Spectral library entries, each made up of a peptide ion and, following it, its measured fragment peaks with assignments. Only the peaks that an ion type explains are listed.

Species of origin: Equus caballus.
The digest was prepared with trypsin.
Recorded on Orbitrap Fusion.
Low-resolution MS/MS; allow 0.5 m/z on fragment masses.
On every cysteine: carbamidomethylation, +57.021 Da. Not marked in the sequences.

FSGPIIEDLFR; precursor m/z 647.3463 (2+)
[235.07,92] [b2]; [322.24,97] [y2]; [435.17,93] [y3]; [502.00,550] [y8^2+]; [530.38,918] [y9^2+]; [533.21,173] [y4-17]
[587.32,327] [a6]; [597.31,120] [b6-18]; [615.35,284] [b6]; [616.16,145] [b6 isotope]; [638.20,1000] [precursor-18^2+]; [679.32,579] [y5]
[680.32,89] [y5 isotope]; [792.42,332] [y6]; [1002.53,110] [y8]; [1059.46,292] [y9]; [1060.52,175] [y9 isotope]; [1146.55,83] [y10]
Est. probability: 99%